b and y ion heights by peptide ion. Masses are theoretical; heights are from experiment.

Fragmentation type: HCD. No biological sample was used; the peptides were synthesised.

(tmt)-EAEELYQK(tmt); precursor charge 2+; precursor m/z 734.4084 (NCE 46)
359.213  73 "b1"
376.276  35 "y1"
430.250  35 "b2"
504.334  18 "y2"
559.292  74 "b3"
667.398  13 "y3"
688.335  100 "b4"
780.482  5 "y4"
801.419  32 "b5"
964.482  5 "b6"

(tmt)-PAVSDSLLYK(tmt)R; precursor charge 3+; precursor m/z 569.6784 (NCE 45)
175.119  92 "y1"
266.692  3 "y2²⁺"
327.223  2 "b1"
348.224  4 "y3²⁺"
398.260  75 "b2"
404.766  3 "y4²⁺"
461.308  2 "y5²⁺"
497.328  46 "b3"
504.824  67 "y6²⁺"
584.361  18 "b4"
605.853  7 "y8²⁺"
655.388  13 "y9²⁺"
690.906  6 "y10²⁺"
695.440  9 "y3"
699.387  100 "b5"
766.958  5 "b10²⁺"
786.419  62 "b6"
808.524  11 "y4"
899.504  21 "b7"
921.608  6 "y5"
1008.640  29 "y6"
1012.588  12 "b8"
1123.667  10 "y7"
1175.651  4 "b9"
1210.699  29 "y8"
1309.768  11 "y9"
1380.805  14 "y10"

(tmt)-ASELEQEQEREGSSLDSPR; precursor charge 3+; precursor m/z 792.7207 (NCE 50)
175.119  90 "y1"
272.172  28 "y2"
301.207  31 "b1"
359.204  81 "y3"
388.239  30 "b2"
474.231  6 "y4"
517.282  100 "b3"
587.315  3 "y5"
630.366  46 "b4"
745.348  5 "y13²⁺"
759.409  39 "b5"
761.379  4 "y7"
818.400  13 "y8"
887.467  12 "b6"
930.440  4 "y16²⁺"
947.443  4 "y9"
1016.510  6 "b7"
1144.568  3 "b8"

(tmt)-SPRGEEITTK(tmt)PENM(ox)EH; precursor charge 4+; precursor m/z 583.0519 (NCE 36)
156.077  100 "y1"
285.119  8 "y2"
285.682  6 "b3²⁺"
317.202  8 "b1"
378.714  11 "b5²⁺"
443.235  17 "b6²⁺"
499.777  5 "b7²⁺"
519.972  51 "b10³⁺"
550.301  7 "b8²⁺"
552.322  4 "b11³⁺"
595.337  40 "b12³⁺"
600.825  4 "b9²⁺"
633.351  69 "b13³⁺"
682.363  6 "b14³⁺"
725.377  5 "b15³⁺"
779.454  7 "b10²⁺"
949.523  4 "b13²⁺"

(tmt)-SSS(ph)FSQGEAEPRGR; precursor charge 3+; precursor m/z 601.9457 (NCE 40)
175.119  71 "y1"
232.140  16 "y2"
243.151  100 "y4²⁺"
307.672  4 "y5²⁺"
317.202  14 "b1"
343.191  36 "y6²⁺"
404.234  6 "b2"
436.223  11 "y8²⁺"
485.294  26 "y4"
500.252  9 "y9²⁺"
543.768  12 "y10²⁺"
617.302  9 "y11²⁺"
685.374  7 "y6"
871.438  6 "y8"

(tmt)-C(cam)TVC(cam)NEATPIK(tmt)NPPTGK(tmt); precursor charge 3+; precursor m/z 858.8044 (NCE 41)
316.202  4 "y4²⁺"
364.729  5 "y5²⁺"
376.276  13 "y1"
390.201  30 "b1"
433.297  21 "y2"
491.249  34 "b2"
534.345  15 "y3"
590.317  29 "b3"
600.379  5 "y7²⁺"
631.398  48 "y4"
705.448  6 "y9²⁺"
728.450  100 "y5"
750.348  16 "b4"
842.493  12 "y6"
864.391  18 "b5"
866.960  3 "b11²⁺"
923.981  4 "b12²⁺"
993.433  26 "b6"
1064.470  18 "b7"
1165.518  16 "b8"
1199.751  2 "y7"
1375.655  2 "b10"
1409.888  2 "y9"

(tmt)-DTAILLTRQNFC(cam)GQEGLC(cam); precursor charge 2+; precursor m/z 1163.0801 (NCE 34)
179.048  69 "y1"
292.133  19 "y2"
345.197  92 "b1"
349.154  5 "y3"
446.245  45 "b2"
478.197  6 "y4"
517.282  100 "b3"
606.255  2 "y5"
621.374  3 "b9²⁺"
630.366  95 "b4"
663.277  3 "y6"
678.396  10 "b10²⁺"
743.450  71 "b5"
751.930  6 "b11²⁺"
823.307  3 "y7"
831.945  12 "b12²⁺"
856.534  33 "b6"
860.456  9 "b13²⁺"
924.485  33 "b14²⁺"
957.582  10 "b7"
989.007  46 "b15²⁺"
1017.517  54 "b16²⁺"
1074.059  22 "b17²⁺"
1113.683  7 "b8"
1241.741  2 "b9"
1355.784  4 "b10"
1368.578  6 "y11"
1469.626  14 "y12"
1502.853  4 "b11"
1582.710  13 "y13"
1662.884  2 "b12"
1695.794  13 "y14"
1719.905  3 "b13"
1808.878  5 "y15"
1847.964  2 "b14"
1879.915  4 "y16"
1980.963  7 "y17"

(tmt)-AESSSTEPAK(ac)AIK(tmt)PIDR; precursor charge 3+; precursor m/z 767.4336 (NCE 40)
175.119  100 "y1"
290.146  7 "y2"
301.207  32 "b1"
430.250  41 "b2"
500.283  62 "y4"
517.282  26 "b3"
604.314  30 "b4"
606.387  12 "y8²⁺"
641.906  9 "y9²⁺"
690.432  30 "y10²⁺"
691.346  38 "b5"
792.394  37 "b6"
857.541  12 "y5"
921.436  69 "b7"
970.625  16 "y6"
1018.489  9 "b8"
1041.662  19 "y7"
1211.767  9 "y8"
1259.632  12 "b10"
1379.857  27 "y10"

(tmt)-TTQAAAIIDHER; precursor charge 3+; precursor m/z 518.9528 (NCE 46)
175.119  52 "y1"
221.114  6 "y3²⁺"
278.627  3 "y4²⁺"
304.162  13 "y2"
331.218  21 "b1"
335.169  2 "y5²⁺"
432.266  40 "b2"
441.220  91 "y3"
556.247  26 "y4"
560.324  100 "b3"
631.361  86 "b4"
669.331  28 "y5"
702.398  50 "b5"
773.435  20 "b6"
782.416  9 "y6"
853.453  8 "y7"
886.520  1 "b7"
924.490  3 "y8"

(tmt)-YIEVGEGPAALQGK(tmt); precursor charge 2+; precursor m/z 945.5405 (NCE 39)
376.276  26 "y1"
393.234  100 "b1"
433.297  55 "y2"
506.318  41 "b2"
561.356  34 "y3"
635.360  74 "b3"
674.440  20 "y4"
734.429  22 "b4"
745.477  13 "y5"
791.450  13 "b5"
816.514  2 "y6"
913.567  10 "y7"
920.493  16 "b6"
970.588  18 "y8"
977.514  13 "b7"
1074.567  1 "b8"
1099.631  4 "y9"
1145.604  7 "b9"
1156.652  15 "y10"
1216.641  6 "b10"
1255.721  6 "y11"
1329.725  3 "b11"
1384.763  4 "y12"
1457.784  1 "b12"
1497.847  2 "y13"

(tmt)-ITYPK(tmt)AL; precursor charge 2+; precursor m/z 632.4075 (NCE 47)
132.102  2 "y1"
343.254  87 "b1"
444.302  100 "b2"
531.342  4 "b5²⁺"
560.397  15 "y3"
607.365  33 "b3"
657.450  90 "y4"
820.513  11 "y5"
921.561  8 "y6"

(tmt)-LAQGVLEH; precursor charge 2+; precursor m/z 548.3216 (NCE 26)
156.077  100 "y1"
285.119  19 "y2"
343.254  4 "b1"
398.203  9 "y3"
414.291  4 "b2"
542.350  8 "b3"
554.293  2 "y5"
599.371  14 "b4"
698.440  42 "b5"
753.389  1 "y7"
811.524  38 "b6"
940.567  82 "b7"

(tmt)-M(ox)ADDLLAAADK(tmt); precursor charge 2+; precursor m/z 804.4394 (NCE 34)
376.276  100 "y1"
377.206  11 "b1"
448.243  4 "b2"
491.303  15 "y2"
562.340  19 "y3"
563.270  8 "b3"
633.377  22 "y4"
678.297  15 "b4"
704.414  29 "y5"
791.381  8 "b5"
817.498  16 "y6"
904.465  6 "b6"
930.582  24 "y7"
975.502  5 "b7"
1045.609  15 "y8"
1117.576  1 "b9"
1160.636  4 "y9"
1231.673  10 "y10"